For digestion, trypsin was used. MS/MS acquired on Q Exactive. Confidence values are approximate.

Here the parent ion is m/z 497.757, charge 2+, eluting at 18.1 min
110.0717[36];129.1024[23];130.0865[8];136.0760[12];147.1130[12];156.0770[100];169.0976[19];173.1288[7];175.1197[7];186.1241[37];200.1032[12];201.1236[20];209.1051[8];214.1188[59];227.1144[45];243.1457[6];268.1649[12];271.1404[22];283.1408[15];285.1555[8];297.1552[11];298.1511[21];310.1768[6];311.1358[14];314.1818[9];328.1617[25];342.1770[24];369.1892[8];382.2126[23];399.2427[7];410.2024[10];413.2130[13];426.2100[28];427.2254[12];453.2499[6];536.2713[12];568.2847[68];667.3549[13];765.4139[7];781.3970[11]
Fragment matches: [(156.0770, "y1"), (227.1144, "y2"), (298.1511, "y3"), (369.1892, "y4"), (426.2100, "y5"), (568.2847, "y7"), (667.3549, "y8"), (781.3970, "y9"), (214.1188, "b3"), (328.1617, "b4"), (209.1051, "y2-H2O"), (311.1358, "b4-NH3"), (410.2024, "b5-NH3"), (186.1241, "a3"), (200.1032, "internal AAG"), (271.1404, "internal GVN"), (285.1555, "internal NVA"), (110.0717, "imm(H)")]
Putative peptide: GGVNVAAGAAAH
Reliability: almost certain
Monoisotopic mass: 993.4992 Da
Intensity explained: 66%
Backbone bonds with an ion: 8 of 11
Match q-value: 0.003
Neutral mass: 993.499 Da
Cleavage: one end was not made by the enzyme
Residues the ladder does not order: G1-V3